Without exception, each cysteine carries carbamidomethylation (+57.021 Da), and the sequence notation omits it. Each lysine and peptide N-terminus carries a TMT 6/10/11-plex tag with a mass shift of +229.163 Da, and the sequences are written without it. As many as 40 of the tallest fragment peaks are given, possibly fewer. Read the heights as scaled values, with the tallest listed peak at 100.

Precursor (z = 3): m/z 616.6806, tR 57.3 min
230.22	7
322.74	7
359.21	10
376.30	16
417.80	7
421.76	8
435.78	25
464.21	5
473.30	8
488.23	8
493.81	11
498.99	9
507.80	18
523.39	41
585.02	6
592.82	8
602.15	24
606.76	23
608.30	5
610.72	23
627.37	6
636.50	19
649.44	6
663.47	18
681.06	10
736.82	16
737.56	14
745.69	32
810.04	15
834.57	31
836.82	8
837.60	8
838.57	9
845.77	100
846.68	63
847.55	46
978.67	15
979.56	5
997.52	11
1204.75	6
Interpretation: EERPEGSPTLFK
Probability: 99%
Close rivals: none
Formula: C77[13C]8H136N18[15N]2O25 | Calculated mass: 1847.0195 Da | Precursor mass error: +0.3 ppm | Bonds covered: 10 of 11 | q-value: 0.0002 | Protein's organism: Homo sapiens
Explained peaks: 376.30 y1, 523.39 y2, 636.50 y3, 737.56 y4, 834.57 y5, 417.80 y5²⁺, 978.67 y7, 1204.75 y9, 681.06 y10²⁺, 745.69 y11²⁺, 359.21 b1, 488.23 b2, 322.74 b3²⁺, 435.78 b5²⁺, 464.21 b6²⁺, 507.80 b7²⁺, 606.76 b9²⁺, 663.47 b10²⁺, 627.37 b3-NH3, 997.52 b7-NH3, 498.99 b7-H2O²⁺, 610.72 parent-H2O³⁺, 979.56 y7 iso1

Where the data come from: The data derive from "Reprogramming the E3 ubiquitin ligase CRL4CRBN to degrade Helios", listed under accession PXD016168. Biological source: Homo sapiens. Sample conditions: run type: fraction series; strain: Jurkat; material: cells; health: T-cell acute lymphoblastic leukemia cell line; time: 4 hours; tmt channels: vehicle (DMSO) x3, ALV1 1 µM, ALV2 1 µM; fraction: 23. enzyme=trypsin. Peptides were fragmented with CID and the spectra were recorded on Orbitrap Fusion Lumos. Expect fragment mass errors of up to 0.5 m/z.